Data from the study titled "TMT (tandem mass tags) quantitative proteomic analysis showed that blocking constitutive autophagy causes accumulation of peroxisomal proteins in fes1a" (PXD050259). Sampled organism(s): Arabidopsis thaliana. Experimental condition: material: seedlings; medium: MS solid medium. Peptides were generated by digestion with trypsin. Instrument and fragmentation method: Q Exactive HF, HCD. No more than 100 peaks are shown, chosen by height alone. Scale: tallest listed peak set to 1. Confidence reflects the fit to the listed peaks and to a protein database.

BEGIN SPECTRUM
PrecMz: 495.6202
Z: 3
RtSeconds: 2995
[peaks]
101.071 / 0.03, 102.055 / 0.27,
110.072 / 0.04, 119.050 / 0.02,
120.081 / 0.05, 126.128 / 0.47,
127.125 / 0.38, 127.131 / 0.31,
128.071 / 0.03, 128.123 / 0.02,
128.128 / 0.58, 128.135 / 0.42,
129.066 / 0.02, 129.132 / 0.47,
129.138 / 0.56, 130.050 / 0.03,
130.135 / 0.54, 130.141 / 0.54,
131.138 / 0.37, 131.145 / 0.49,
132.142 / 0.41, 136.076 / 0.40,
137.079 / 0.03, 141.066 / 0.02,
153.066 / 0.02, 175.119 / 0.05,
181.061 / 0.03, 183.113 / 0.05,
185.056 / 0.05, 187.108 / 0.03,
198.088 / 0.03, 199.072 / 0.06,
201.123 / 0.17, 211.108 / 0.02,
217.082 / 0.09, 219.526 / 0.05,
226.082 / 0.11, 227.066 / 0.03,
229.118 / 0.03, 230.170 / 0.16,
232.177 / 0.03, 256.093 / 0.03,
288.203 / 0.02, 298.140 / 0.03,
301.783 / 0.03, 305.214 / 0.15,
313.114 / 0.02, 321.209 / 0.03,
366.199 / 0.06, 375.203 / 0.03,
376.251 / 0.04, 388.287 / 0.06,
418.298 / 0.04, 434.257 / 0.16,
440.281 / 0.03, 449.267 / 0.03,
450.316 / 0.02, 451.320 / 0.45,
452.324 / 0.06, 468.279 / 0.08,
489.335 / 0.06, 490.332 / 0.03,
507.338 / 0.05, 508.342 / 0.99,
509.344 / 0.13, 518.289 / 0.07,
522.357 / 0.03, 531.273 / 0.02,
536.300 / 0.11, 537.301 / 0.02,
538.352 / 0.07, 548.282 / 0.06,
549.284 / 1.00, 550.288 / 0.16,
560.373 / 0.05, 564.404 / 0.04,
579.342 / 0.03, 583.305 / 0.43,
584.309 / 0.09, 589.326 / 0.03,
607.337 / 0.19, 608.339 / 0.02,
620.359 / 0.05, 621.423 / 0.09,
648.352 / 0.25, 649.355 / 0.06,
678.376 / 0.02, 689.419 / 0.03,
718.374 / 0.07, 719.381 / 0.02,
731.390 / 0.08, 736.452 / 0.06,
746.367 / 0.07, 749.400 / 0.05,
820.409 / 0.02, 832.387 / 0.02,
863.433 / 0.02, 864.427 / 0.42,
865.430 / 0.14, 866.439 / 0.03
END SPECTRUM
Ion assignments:
451.320	y1 +K(+304.21)
508.342	y2 +G
621.423	y3 +L
736.452	y4 +D
434.257	b1 +(+304.21)-E
549.284	b2 +D
648.352	b3 +V
749.400	b4 +T
864.427	b5 +D
490.332	y2-H2O
531.273	b2-H2O
731.390	b4-H2O
620.359	a3
183.113	VT-H2O internal
199.072	TD-H2O internal
201.123	VT internal
217.082	TD internal
229.118	DL internal
102.055	E immonium
305.214	tag ion
126.128	tag reporter
127.125	tag reporter
127.131	tag reporter
128.123	tag reporter
128.128	tag reporter
128.135	tag reporter
129.132	tag reporter
129.138	tag reporter
130.135	tag reporter
130.141	tag reporter
131.138	tag reporter
131.145	tag reporter
132.142	tag reporter
452.324	y1 13C
509.344	y2 13C
550.288	b2 13C
649.355	b3 13C
865.430	b5 13C
866.439	b5 13C2
Candidate: (+304.21)-EDVTDLGK(+304.21), 99%
Chemical formula: C52[13C]14H111N11[15N]4O22
Calculated mass: 1483.8379 Da
Share of listed intensity explained: 75%
Backbone bonds with an ion: 7 of 7
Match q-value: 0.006
Order not shown by the fragments: none